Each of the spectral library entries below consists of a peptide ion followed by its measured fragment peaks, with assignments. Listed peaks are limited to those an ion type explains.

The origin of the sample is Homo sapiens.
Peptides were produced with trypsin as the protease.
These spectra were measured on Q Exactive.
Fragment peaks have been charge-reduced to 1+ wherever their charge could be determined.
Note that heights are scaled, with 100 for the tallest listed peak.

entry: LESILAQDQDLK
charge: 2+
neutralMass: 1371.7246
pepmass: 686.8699
masses: [1130.600, 1043.571, 930.485, 817.401, 746.363, 729.343, 728.353, 618.306, 503.282, 486.254, 443.251, 425.236, 415.255, 330.165, 312.153, 260.196, 243.133, 227.174, 215.138, 201.122, 185.127, 173.128, 157.133, 147.112]
heights: [62, 16, 91, 100, 32, 10, 8, 14, 14, 9, 9, 17, 5, 40, 41, 12, 48, 4, 43, 13, 11, 17, 13, 13]
label: ["y10", "y9", "y8", "y7", "y6", "y6-17", "y6-18", "y5", "y4", "y4-17", "b4", "b4-18", "a4", "b3", "b3-18", "y2", "b2", "int. IL", "a2", "int. SI", "int. LA", "int. SI-28", "int. LA-28", "y1"]
Estimated confidence: almost certain, 99%